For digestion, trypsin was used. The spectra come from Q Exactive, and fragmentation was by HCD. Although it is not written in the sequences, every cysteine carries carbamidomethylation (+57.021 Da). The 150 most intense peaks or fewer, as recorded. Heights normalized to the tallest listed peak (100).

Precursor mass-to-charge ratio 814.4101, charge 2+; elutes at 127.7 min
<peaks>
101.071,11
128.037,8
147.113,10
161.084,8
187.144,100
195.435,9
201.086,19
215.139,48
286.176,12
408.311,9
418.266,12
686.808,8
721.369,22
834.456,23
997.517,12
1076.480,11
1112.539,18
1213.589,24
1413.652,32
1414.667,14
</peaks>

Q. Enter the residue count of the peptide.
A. Its length is 15 residues.

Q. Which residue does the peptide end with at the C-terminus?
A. Lysine, symbol K.

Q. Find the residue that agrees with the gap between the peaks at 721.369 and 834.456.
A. With a residue mass of 113.084, leucine or isoleucine (L/I) matches the gap of 113.087.

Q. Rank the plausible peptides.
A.
#1 TIAETDYLTSDTGIK (confidence 99%)

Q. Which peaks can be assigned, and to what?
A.
147.113 → y1
187.144 → a2
201.086 → internal AE
215.139 → b2
286.176 → b3
418.266 → y4
721.369 → y7
834.456 → y8
997.517 → y9
1112.539 → y10
1213.589 → y11
1413.652 → y13
1414.667 → y13 M+1

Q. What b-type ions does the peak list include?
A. b2 and b3.

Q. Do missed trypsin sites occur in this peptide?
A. Missed sites: 0.

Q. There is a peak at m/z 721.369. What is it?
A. The peak at m/z 721.369 belongs to y7, i.e. the last 7 residues (TSDTGIK), charge 1+.